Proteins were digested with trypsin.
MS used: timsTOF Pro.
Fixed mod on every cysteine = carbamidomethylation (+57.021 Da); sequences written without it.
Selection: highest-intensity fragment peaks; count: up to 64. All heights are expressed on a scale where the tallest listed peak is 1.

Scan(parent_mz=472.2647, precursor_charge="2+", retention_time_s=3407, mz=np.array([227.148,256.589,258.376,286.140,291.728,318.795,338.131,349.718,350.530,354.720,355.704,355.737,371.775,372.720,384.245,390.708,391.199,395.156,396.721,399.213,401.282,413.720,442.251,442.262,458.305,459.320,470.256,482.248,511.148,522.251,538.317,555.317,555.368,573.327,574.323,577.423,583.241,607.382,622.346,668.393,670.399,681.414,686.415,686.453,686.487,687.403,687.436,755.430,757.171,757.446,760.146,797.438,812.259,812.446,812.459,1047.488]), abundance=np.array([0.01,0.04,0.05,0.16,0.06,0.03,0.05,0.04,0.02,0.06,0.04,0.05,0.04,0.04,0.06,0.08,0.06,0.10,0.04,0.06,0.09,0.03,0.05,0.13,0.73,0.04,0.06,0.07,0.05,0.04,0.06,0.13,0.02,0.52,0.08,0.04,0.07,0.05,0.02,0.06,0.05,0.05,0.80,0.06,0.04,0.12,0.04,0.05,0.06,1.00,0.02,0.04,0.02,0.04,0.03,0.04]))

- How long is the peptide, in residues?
  The peptide has 8 residues.

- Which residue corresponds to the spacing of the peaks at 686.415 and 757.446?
  With a residue mass of 71.037, alanine (A) matches the gap of 71.031.

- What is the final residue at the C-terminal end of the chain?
  Arginine (R)

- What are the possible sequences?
  WALDGLLR
Confidence: near certain

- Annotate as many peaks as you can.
  401.282 (y3), 458.305 (y4), 573.327 (y5), 686.415 (y6), 757.446 (y7), 555.317 (y5-18), 668.393 (y6-18)

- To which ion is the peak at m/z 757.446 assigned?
  Assignment for m/z 757.446: y7, i.e. the last 7 residues (ALDGLLR), charge 1+.

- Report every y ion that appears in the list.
  y3, y4, y5, y6 and y7.